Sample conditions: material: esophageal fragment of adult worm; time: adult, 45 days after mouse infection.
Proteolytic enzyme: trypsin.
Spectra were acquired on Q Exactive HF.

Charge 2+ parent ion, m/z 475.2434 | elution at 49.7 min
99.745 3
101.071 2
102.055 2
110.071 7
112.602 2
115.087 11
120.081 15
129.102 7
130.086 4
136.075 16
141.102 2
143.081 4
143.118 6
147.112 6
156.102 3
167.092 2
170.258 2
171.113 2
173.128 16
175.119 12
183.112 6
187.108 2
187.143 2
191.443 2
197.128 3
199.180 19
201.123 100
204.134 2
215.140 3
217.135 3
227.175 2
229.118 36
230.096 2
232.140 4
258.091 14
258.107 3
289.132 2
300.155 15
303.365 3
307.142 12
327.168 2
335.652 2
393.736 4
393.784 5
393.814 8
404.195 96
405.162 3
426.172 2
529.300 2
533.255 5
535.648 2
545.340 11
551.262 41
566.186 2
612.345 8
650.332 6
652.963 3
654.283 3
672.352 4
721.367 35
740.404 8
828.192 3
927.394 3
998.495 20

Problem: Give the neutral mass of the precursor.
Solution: 948.472 Da [(m/z − 1.00728) × 2].

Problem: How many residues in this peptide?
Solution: Its length is 8 residues.

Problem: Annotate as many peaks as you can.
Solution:
147.112	y1
307.142	y2
404.195	y3
551.262	y4
650.332	y5
721.367	y6
229.118	b2
300.155	b3
129.102	y1-H2O
130.086	y1-NH3
289.132	y2-H2O
533.255	y4-H2O
201.123	a2
143.118	AV-CO internal
171.113	AV internal
230.096	PC[Carbamidomethyl]-CO internal
258.091	PC[Carbamidomethyl] internal
120.081	immonium F

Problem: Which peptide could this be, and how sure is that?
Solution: DLAVFPC[Carbamidomethyl]K - 0.99

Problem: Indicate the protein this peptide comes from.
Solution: Eukaryotic translation initiation factor 5B (A0A5K4FB40), residues 732 to 739.

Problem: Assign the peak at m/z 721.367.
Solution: The peak at m/z 721.367 is the ion y6, which here means the last 6 residues (AVFPCK), charge 1+.

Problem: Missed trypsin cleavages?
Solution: Count: 0.

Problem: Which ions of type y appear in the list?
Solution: y1, y2, y3, y4, y5 and y6.